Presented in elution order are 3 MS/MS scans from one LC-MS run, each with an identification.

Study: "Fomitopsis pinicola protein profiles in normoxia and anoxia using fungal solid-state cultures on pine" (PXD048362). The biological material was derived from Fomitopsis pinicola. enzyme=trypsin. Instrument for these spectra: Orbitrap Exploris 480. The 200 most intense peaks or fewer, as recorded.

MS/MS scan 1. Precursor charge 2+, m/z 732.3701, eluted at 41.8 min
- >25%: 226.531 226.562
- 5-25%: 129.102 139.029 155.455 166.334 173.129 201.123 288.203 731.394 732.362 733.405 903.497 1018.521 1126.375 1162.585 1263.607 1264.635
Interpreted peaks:
288.203 → y2
903.497 → y8
1018.521 → y9
1162.585 → y11
1263.607 → y12
201.123 → b2
173.129 → a2
Peptide call: VTTGSDSNALTELR (strong, 90%)
Intensity explained: 23%
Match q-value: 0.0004
Precursor neutral mass: 1462.726 Da

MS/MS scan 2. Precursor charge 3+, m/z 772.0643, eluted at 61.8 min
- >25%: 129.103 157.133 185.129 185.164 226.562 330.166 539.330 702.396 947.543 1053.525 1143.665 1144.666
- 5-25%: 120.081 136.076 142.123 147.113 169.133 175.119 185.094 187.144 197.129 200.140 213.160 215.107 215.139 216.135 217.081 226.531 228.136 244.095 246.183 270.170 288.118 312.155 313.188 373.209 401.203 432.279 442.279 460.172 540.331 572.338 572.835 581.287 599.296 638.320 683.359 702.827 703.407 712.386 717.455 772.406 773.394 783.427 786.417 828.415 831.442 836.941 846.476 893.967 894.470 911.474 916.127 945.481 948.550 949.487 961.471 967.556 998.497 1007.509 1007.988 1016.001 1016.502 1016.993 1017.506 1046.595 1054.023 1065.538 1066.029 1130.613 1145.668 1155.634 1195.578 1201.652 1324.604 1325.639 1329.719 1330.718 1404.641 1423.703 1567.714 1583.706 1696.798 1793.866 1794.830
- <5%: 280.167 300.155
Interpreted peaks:
147.113 → y1
246.183 → y2
1130.613 → y11
1201.652 → y12
786.417 → y15++
836.941 → y16++
893.967 → y17++
1016.001 → y19++
1065.538 → y20++
185.129 → b2
129.103 → y1-H2O
828.415 → y8-H2O
949.487 → y18-H2O++
157.133 → a2
894.470 → y17++ 13C
1016.502 → y19++ 13C
Peptide call: ALVDENTLQEAGVKDGDELAVK (strong, 90%)
Intensity explained: 17%
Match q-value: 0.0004
Precursor neutral mass: 2313.171 Da
Looks chimeric with: ITDAPVTETAIATLK, 2+, precursor 772.43. Ions: b2 215.139, b3 330.166, b4 401.203, y7 717.455, y9 947.543, y11 1143.665

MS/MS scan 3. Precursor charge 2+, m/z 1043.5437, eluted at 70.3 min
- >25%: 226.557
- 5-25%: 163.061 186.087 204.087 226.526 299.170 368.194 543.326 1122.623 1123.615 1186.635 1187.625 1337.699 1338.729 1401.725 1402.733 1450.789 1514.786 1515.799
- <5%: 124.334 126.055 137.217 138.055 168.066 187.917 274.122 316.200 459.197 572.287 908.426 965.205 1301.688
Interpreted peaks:
543.326 → y5
1186.635 → y11
1401.725 → y13
1514.786 → y14
186.087 → b2
299.170 → b3
459.197 → b4
572.287 → b5
1122.623 → y11-CH4SO
1402.733 → y13 13C
1515.799 → y14 13C
Peptide call: ANIC(+57.02)IITNPVNSM(+15.99)VPIASR (strong, 90%)
Intensity explained: 30%
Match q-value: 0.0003
Precursor neutral mass: 2085.073 Da